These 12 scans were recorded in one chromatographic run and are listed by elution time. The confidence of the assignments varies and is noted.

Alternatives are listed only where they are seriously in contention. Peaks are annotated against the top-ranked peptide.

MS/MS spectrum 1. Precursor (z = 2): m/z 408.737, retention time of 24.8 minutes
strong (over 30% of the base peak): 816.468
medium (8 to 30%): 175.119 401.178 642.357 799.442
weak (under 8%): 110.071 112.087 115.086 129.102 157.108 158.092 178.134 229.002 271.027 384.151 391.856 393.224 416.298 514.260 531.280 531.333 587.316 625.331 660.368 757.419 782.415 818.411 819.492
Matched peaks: 175.119 [y1]; 531.333 [y5]; 660.368 [y6]; 642.357 [b6]; 157.108 [y1-H2O]; 158.092 [y1-NH3]; 625.331 [b6-NH3]; 816.468 [precursor]; 112.087 [imm R-NH3]
Possible identities:
1. REVSVAR: 80%

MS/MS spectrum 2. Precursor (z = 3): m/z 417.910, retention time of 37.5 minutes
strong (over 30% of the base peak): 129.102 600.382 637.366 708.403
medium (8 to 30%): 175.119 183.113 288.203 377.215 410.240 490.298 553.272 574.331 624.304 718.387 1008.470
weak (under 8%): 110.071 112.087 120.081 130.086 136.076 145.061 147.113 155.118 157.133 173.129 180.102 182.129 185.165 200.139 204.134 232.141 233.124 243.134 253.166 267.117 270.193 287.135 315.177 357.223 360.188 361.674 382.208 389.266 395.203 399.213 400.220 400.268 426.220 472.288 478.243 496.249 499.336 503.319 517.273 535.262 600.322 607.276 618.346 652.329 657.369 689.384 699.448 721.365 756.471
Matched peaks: none
Possible identities: none found

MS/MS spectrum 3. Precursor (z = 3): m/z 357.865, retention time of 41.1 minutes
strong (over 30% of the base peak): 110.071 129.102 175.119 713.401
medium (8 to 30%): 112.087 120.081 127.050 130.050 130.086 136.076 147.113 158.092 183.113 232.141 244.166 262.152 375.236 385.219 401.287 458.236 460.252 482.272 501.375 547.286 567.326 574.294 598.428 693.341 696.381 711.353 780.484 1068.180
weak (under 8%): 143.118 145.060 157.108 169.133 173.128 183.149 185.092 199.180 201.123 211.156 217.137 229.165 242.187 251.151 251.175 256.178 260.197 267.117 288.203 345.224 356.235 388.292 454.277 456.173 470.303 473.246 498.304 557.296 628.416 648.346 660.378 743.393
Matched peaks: 175.119 [y1]; 262.152 [y2]; 375.236 [y3]; 547.286 [y5]; 242.187 [b2]; 157.108 [y1-H2O]; 158.092 [y1-NH3]; 112.087 [imm R-NH3]
Possible identities:
1. KLPGEGDISR: 90%
Chemical formula: C45H78N14O16; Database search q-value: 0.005

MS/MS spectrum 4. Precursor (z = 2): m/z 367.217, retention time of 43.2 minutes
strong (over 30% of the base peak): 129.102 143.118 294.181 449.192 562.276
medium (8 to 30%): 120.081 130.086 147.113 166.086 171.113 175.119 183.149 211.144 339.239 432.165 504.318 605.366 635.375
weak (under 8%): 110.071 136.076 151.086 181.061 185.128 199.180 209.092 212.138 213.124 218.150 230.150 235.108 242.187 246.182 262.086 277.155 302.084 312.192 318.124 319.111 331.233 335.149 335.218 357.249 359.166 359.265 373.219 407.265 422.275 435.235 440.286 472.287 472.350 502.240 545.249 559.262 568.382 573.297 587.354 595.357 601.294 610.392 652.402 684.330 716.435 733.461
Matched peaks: none
Possible identities: not identified

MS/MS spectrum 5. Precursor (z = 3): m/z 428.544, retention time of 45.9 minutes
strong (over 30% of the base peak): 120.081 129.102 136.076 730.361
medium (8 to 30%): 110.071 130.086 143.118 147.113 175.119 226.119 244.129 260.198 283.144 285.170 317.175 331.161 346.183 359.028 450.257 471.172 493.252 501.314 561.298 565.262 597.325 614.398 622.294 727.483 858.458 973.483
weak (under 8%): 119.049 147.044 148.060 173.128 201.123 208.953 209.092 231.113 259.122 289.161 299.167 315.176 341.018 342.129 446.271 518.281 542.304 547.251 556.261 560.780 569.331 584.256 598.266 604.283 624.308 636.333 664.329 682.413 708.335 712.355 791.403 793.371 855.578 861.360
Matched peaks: 147.113 [y1]; 260.198 [y2]; 518.281 [y4]; 730.361 [y6]; 858.458 [y7]; 973.483 [y8]; 560.780 [y9++]; 129.102 [y1-H2O]; 130.086 [y1-NH3]; 712.355 [y6-H2O]; 283.144 [a2]; 342.129 [internal PDE]; 471.172 [internal PDEE]; 584.256 [internal PDEEL]; 120.081 [imm F]; 136.076 [imm Y]
Possible identities:
1. YFDKPDEELK: 99%
Chemical formula: C59H86N12O20; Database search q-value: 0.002
Probable co-eluting peptide: KGDTYVEFGGGR, 3+, precursor 429.21. Ions: 175.119 [y1]; 289.161 [y3]; 346.183 [y4]; 493.252 [y5]; 565.262 [b5]; 622.294 [y6]; 664.329 [b6]; 793.371 [b7]

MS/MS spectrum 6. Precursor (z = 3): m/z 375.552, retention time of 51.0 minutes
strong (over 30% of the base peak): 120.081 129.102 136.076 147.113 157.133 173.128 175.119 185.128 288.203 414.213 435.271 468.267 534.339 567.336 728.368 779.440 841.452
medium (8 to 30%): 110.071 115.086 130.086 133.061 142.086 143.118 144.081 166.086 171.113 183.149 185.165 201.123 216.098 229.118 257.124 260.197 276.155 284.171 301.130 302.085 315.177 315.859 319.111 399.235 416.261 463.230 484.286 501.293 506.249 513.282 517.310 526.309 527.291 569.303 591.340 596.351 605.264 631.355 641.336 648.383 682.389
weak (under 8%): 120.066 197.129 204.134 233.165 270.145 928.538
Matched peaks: 175.119 [y1]; 288.203 [y2]; 526.309 [y4]; 641.336 [y5]; 728.368 [y6]; 841.452 [y7]; 185.128 [b2]; 157.133 [a2]; 110.071 [imm H]
Possible identities:
1. IAVLSDTHLR: 98%
Chemical formula: C49H85N15O15; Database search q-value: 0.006

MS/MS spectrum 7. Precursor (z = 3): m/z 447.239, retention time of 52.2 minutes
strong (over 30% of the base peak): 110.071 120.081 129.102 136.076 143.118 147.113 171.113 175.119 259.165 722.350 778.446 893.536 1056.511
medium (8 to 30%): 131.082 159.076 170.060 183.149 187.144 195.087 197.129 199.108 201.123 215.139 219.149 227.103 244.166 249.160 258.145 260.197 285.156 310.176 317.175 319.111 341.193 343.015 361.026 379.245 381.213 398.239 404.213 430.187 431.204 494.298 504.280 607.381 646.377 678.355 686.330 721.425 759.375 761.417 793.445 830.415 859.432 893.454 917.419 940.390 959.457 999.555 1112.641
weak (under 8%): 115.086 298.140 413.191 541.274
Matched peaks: none
Possible identities: unknown

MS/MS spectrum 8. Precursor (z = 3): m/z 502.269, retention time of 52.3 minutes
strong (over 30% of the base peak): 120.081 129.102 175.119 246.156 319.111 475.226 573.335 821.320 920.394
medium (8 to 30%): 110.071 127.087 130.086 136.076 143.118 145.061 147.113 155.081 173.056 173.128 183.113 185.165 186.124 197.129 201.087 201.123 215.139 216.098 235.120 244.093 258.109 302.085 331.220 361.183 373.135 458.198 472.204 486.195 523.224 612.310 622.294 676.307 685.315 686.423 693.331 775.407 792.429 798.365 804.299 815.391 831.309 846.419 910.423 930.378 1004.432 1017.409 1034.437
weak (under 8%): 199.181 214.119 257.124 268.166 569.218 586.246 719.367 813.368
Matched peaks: 175.119 [y1]; 246.156 [y2]; 676.307 [y6]; 813.368 [y7]; 910.423 [y8]; 155.081 [b2]; 268.166 [b3]; 612.310 [y6-CH4SO]; 846.419 [y8-CH4SO]; 127.087 [a2]; 110.071 [imm H]
Possible identities:
1. GPLILTPHPGEM[+15.9949]AR: 80%

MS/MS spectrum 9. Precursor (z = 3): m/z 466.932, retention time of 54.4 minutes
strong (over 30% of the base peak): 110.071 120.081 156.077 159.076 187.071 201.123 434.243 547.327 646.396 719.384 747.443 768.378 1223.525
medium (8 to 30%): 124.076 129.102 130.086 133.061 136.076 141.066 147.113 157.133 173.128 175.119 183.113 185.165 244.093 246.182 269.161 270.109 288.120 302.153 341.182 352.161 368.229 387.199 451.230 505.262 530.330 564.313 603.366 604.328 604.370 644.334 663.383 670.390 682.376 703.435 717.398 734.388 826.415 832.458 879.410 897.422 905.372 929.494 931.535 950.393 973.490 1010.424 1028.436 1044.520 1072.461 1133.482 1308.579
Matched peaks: 147.113 [y1]; 505.262 [y4]; 604.328 [y5]; 929.494 [y8]; 1044.520 [y9]; 682.376 [b6]; 129.102 [y1-H2O]; 130.086 [y1-NH3]
Possible identities:
1. IKIDPDIVEQTK: 90%
Chemical formula: C62H107N15O21; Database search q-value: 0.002

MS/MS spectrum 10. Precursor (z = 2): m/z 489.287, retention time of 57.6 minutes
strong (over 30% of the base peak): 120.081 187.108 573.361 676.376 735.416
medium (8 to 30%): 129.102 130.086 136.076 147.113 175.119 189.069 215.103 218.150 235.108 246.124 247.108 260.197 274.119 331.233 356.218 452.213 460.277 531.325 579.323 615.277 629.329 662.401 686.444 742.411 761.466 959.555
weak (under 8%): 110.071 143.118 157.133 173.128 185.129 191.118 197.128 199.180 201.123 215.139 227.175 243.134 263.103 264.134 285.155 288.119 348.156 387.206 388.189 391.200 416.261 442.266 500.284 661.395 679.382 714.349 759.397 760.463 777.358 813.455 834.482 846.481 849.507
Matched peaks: 147.113 [y1]; 218.150 [y2]; 331.233 [y3]; 460.277 [y4]; 573.361 [y5]; 686.444 [y6]; 849.507 [y7]; 129.102 [y1-H2O]; 130.086 [y1-NH3]; 201.123 [y2-NH3]; 442.266 [y4-H2O]; 274.119 [b2-H2O]; 387.206 [b3-H2O]; 388.189 [b3-NH3]; 500.284 [b4-H2O]; 629.329 [b5-H2O]; 742.411 [b6-H2O]; 813.455 [b7-H2O]; 264.134 [a2]; 356.218 [internal IIE]; 136.076 [imm Y]
Possible identities:
1. QYIIELAK: 99%
Chemical formula: C46H76N10O13; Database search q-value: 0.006

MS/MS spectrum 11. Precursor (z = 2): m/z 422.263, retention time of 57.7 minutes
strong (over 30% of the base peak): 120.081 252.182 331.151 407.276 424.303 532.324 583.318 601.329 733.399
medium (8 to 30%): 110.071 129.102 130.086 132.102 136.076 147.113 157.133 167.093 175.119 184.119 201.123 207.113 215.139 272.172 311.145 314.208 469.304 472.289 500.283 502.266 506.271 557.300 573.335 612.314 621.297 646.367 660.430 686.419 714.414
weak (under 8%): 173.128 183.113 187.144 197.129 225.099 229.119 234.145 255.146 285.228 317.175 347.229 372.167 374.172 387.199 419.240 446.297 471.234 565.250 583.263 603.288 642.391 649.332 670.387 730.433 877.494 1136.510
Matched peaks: none
Possible identities: unknown

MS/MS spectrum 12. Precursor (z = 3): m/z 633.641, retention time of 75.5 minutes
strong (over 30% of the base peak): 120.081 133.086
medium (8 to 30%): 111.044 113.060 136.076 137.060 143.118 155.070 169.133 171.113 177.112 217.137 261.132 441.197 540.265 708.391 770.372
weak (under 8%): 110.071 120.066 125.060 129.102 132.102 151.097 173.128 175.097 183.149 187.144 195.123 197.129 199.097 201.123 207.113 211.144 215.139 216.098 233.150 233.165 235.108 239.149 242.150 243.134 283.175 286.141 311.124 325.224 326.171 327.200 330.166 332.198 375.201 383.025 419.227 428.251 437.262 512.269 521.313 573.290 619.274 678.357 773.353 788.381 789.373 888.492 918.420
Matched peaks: none
Possible identities: no confident match

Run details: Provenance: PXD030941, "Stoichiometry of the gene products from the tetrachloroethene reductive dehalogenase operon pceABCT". The sample was digested using trypsin. Instrument used: Orbitrap Exploris 480.